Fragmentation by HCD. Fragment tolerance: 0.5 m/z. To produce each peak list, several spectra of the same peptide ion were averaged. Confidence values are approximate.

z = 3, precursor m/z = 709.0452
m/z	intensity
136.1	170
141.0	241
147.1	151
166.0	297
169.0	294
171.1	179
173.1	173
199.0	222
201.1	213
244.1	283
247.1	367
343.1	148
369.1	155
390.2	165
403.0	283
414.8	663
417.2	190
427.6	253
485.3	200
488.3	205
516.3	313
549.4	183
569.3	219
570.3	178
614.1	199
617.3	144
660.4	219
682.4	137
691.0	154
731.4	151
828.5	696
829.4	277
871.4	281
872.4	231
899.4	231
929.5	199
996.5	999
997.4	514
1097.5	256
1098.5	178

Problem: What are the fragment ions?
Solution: y1 (147.1) | b2 (247.1) | b4 (403.0) | y8++ (414.8) | b5 (516.3) | y11++ (549.4) | b13++ (614.1) | y6 (660.4) | y7 (731.4) | y8 (828.5) | y8 isotope (829.4) | y9 (899.4) | b10 (929.5) | y10 (996.5) | y10 isotope (997.4) | y11 (1097.5) | y11 isotope (1098.5)

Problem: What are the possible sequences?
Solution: VM(+15.99)VGLPTTGGVTPAPAAEAELK, probability 0.99

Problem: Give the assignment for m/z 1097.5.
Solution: m/z 1097.5 = y11; the last 11 residues (TPAPAAEAELK), charge 1+.

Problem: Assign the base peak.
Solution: m/z 996.5 is due to y10, that is, the last 10 residues (PAPAAEAELK), charge 1+.